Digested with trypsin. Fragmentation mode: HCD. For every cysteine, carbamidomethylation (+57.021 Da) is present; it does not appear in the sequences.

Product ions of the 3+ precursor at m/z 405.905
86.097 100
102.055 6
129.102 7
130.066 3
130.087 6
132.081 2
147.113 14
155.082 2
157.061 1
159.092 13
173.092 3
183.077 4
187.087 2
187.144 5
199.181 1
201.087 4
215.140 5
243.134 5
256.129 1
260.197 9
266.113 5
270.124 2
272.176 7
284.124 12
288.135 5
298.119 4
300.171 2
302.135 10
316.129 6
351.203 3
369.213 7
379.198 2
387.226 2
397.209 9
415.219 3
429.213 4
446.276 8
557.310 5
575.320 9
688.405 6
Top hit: EATLLLEWIK
How sure: 99%
Mods: none
Chemical formula: C58H94N12O16
Backbone bonds with an ion: 8 of 9
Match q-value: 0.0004
Marked peaks:
86.097 100 immonium L/I
102.055 6 a1
129.102 7 y1-H2O
130.066 3 ?
130.087 6 y1-NH3
132.081 2 ?
147.113 14 y1
155.082 2 ?
157.061 1 ?
159.092 13 immonium W
173.092 3 a2
183.077 4 b2-H2O
187.087 2 ?
187.144 5 internal-TL-CO
199.181 1 ?
201.087 4 b2
215.140 5 internal-TL
243.134 5 internal-LE
256.129 1 ?
260.197 9 y2
266.113 5 ?
270.124 2 ?
272.176 7 internal-WI-CO
284.124 12 b3-H2O
288.135 5 internal-EW-CO
298.119 4 internal-EW-H2O
300.171 2 internal-WI
302.135 10 b3
316.129 6 internal-EW
351.203 3 ?
369.213 7 ?
379.198 2 ?
387.226 2 a4
397.209 9 b4-H2O
415.219 3 b4
429.213 4 internal-LEW
446.276 8 y3
557.310 5 y4-H2O
575.320 9 y4
688.405 6 y5